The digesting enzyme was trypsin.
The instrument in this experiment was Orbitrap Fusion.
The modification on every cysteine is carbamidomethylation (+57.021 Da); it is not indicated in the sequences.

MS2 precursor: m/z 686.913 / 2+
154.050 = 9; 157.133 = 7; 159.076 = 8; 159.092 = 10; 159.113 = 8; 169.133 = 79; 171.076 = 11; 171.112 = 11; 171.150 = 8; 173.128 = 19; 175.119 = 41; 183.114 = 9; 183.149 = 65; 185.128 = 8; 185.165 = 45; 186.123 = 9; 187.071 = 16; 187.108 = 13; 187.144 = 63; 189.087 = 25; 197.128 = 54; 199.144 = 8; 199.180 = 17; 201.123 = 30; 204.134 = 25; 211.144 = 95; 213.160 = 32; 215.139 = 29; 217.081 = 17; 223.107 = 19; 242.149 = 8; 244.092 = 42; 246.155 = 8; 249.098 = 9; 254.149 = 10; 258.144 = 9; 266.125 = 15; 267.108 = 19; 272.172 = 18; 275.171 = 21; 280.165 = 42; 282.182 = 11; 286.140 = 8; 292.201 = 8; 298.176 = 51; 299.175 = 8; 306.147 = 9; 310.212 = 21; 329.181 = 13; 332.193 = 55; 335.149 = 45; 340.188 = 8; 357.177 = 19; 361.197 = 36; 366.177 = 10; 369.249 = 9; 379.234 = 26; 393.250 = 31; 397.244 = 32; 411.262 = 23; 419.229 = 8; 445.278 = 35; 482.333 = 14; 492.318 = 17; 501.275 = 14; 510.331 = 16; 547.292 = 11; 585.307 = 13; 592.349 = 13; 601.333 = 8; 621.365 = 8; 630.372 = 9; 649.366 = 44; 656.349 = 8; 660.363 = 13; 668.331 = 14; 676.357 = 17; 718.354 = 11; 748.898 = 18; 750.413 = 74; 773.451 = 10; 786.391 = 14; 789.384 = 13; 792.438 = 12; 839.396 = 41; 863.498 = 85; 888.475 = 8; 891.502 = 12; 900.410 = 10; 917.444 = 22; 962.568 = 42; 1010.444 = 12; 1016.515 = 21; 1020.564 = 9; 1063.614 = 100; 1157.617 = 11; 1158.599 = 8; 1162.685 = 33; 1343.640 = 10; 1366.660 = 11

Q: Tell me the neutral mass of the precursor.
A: Mass (neutral) 1371.811 Da, computed as (m/z − 1.00728) × 2.

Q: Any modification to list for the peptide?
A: Negative.

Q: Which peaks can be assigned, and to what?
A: 204.134 = y2, 275.171 = y3, 332.193 = y4, 445.278 = y5, 592.349 = y6, 649.366 = y7, 750.413 = y8, 863.498 = y9, 962.568 = y10, 1063.614 = y11, 1162.685 = y12, 630.372 = y13²⁺, 211.144 = b2, 310.212 = b3, 411.262 = b4, 510.331 = b5, 186.123 = y2-H2O, 187.108 = y2-NH3, 258.144 = y3-NH3, 621.365 = y13-H2O²⁺, 292.201 = b3-H2O, 393.250 = b4-H2O, 492.318 = b5-H2O, 183.149 = a2, 482.333 = a5, 242.149 = int LGA, 280.165 = int PVT-H2O, 298.176 = int PVT, 306.147 = int TGF, 397.244 = int PVTV, 419.229 = int ITGF

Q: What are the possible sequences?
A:
- LPVTVITGFLGAGK [very high]
Apparently also in the isolation window: IVLIGDTLVHEWPDEHDLATIAER, 4+, precursor 686.36. Ions: 175.119 = y1, 213.160 = b2, 660.363 = y6, 773.451 = y7, 888.475 = y8, 1366.660 = y12